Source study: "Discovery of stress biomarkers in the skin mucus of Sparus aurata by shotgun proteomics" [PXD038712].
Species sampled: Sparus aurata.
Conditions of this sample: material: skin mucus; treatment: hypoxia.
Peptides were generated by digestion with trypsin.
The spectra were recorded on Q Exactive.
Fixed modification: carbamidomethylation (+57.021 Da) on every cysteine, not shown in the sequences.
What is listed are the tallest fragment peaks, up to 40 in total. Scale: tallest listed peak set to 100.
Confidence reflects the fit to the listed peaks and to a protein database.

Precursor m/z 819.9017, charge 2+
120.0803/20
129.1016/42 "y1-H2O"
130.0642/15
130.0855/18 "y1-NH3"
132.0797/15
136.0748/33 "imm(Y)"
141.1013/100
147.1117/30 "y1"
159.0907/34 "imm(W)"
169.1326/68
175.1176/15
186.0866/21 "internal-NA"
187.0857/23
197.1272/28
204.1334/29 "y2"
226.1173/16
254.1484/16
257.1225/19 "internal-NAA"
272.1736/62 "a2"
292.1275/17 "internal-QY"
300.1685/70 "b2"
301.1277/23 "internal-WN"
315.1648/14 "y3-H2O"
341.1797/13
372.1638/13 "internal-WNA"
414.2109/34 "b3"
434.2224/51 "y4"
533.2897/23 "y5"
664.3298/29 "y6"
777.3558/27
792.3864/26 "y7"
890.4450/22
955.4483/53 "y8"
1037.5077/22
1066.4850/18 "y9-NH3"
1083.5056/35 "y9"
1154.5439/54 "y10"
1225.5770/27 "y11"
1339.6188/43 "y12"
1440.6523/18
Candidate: LWNAAQYQMVTEGK
Chance of being right: 99%
Calculated monoisotopic mass: 1637.7872 Da; Error: +1.0 ppm; Share of listed intensity explained: 66%; Backbone bonds with an ion: 11 of 13; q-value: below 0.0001; Source protein: Deoxyribodipyrimidine photo-lyase (cpdp, A0A671ULS9); Species: Sparus aurata; Observed mass: 1637.789 Da